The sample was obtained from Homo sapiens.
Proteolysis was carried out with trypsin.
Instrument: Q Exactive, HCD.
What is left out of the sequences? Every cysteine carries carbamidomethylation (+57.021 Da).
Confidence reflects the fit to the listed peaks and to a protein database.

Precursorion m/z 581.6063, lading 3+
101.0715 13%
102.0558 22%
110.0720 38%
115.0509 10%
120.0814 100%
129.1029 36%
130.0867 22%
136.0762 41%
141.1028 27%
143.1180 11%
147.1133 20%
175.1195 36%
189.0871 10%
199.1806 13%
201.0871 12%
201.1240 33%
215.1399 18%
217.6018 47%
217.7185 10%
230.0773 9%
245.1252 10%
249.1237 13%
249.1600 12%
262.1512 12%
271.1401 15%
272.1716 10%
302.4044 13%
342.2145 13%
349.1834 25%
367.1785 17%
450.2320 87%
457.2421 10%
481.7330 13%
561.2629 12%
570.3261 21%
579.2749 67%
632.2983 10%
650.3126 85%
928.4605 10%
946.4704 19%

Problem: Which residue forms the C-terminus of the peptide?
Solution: R (arginine).

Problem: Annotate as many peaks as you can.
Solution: 175.12 y1, 262.15 y2, 349.18 y3, 450.23 y4, 579.27 y5, 650.31 y6, 342.21 b2, 457.24 b3, 570.33 b4, 946.47 b8, 245.13 y2-NH3, 561.26 y5-H2O, 632.30 y6-H2O, 928.46 b8-H2O, 115.05 int(GG), 189.09 int(TS), 201.09 int(AE), 230.08 int(DGG), 102.06 imm(E), 120.08 imm(F)

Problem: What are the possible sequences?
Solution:
1. K[GG]VDIFDGGM[Oxidation]AETSSR (0.99)

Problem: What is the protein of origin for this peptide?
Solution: Intermembrane lipid transfer protein VPS13B (VPS13B, Q7Z7G8), residues 1773 to 1787.

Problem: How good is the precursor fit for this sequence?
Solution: A theoretical m/z of 581.6053 puts the error at +1.7 ppm.

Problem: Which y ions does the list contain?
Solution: y1, y2, y3, y4, y5 and y6.

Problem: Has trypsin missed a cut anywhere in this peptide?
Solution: No missed sites.